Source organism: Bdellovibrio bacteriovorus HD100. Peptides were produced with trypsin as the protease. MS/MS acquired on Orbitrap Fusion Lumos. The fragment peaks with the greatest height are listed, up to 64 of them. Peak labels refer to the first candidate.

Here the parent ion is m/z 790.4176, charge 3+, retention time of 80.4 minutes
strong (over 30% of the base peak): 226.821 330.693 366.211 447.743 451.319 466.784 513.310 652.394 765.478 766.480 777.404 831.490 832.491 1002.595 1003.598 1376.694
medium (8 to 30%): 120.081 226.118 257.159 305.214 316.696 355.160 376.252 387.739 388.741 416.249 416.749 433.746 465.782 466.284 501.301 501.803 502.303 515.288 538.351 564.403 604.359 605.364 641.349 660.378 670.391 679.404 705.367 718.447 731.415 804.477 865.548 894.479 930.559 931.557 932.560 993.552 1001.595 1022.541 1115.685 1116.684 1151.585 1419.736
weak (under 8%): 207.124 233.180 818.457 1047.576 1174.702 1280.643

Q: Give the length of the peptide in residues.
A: Length: 18 residues.

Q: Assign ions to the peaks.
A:
  120.081 imm(F)
  257.159 b(2)^2
  305.214 tag ion
  330.693 b(3)^2
  355.160 internal PQE
  366.211 b(4)^2
  376.252 b(1)
  447.743 b(5)^2
  513.310 b(2)
  660.378 b(3)
  705.367 y(6)
  731.415 b(4)
  818.457 y(7)
  894.479 b(5)
  993.552 b(6)
  1022.541 y(9)
  1151.585 y(10)
  1376.694 y(12)

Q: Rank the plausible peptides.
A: (tmtpro)-AHFAYVPQEGFIMNATLR 0.99